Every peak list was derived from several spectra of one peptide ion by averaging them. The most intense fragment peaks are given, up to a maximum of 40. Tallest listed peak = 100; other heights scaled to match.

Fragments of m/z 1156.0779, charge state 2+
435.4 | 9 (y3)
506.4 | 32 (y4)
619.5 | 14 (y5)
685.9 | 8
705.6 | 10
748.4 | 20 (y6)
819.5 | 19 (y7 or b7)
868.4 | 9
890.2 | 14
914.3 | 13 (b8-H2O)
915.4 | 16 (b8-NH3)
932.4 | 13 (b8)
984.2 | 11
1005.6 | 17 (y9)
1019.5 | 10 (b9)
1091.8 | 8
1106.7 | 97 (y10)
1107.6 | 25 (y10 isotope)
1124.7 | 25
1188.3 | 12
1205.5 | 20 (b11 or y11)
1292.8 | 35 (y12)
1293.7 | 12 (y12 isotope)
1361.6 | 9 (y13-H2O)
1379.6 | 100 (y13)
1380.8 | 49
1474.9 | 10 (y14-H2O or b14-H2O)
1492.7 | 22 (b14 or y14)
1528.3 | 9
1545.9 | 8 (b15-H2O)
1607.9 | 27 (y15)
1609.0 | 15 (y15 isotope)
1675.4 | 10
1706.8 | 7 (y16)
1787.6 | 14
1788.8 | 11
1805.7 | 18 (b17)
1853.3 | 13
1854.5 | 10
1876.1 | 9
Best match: INTEM(ox)VDISSVTDAAEIAFLR (very high)
Elemental formula: C99H163N25O36S | Protein: Glutamate synthase [NADH] (glt1, Q9C102) | Protein positions: 1497-1517 | Species: Schizosaccharomyces pombe | Order not fixed by the main ion series: I1-M5, D7-I8, S10-V11, D13-A15, F19-R21

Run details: The biological source of the sample is Schizosaccharomyces pombe. The fragments were produced by CID. The fragment scans are low resolution (about ±0.5 m/z).